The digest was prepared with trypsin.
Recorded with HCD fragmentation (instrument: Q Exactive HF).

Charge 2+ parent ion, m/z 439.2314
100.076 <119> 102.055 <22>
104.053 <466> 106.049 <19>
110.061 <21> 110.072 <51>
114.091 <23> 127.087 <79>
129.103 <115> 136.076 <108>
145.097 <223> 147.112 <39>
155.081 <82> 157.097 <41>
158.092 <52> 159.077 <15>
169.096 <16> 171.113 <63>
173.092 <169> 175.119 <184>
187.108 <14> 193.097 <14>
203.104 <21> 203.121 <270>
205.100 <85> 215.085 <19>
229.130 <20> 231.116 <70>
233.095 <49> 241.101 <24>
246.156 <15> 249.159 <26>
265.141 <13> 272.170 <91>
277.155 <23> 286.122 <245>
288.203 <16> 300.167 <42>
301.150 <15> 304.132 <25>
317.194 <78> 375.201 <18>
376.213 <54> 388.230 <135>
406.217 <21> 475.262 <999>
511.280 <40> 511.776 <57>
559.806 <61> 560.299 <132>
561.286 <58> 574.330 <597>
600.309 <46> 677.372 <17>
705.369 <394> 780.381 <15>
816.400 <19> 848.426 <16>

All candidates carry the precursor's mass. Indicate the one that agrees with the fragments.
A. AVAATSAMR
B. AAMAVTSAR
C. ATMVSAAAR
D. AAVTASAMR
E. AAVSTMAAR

C; ATMVSAAAR. Matching the b and y ions to the spectrum gives 2 for A, 2 for B, 9 for C, 1 for D and 3 for E.

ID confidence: confident
Interpreted peaks:
Imm-M	104.053
a2	145.097
b2-H2O	155.081
y1-NH3	158.092
internal SA	159.077
internal VS-H2O	169.096
b2	173.092
y1	175.119
internal VS	187.108
internal MV-CO	203.121
internal TM-CO	205.100
internal TM-H2O	215.085
y2-NH3	229.130
internal MV	231.116
internal TM	233.095
y2	246.156
b3-H2O	286.122
y3-NH3	300.167
internal SAAA	301.150
b3	304.132
y3	317.194
y4	388.230
y5	475.262
y6	574.330
y7	705.369